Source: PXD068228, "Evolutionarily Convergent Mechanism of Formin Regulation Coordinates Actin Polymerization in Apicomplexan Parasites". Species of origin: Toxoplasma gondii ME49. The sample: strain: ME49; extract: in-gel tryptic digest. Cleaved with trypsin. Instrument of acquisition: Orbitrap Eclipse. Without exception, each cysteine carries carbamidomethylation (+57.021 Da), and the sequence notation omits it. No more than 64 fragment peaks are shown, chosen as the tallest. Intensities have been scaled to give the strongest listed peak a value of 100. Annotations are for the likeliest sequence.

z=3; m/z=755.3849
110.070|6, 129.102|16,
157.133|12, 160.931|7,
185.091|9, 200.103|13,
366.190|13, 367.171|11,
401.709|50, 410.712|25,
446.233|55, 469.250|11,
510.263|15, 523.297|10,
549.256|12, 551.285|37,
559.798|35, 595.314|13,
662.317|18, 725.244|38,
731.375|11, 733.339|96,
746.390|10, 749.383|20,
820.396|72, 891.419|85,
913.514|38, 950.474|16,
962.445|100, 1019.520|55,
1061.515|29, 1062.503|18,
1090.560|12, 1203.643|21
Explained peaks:
- 129.102: y1-H2O
- 157.133: a2
- 367.171: y7 2+
- 549.256: y5
- 551.285: internal-PPTSPA
- 733.339: y7
- 749.383: precursor-H2O 3+
- 962.445: y10
- 1061.515: y11
- 1203.643: b13
Ranking:
1) ALPPTSPAPTAAQVAASPSADSEK (60%)
2) anything else (40%)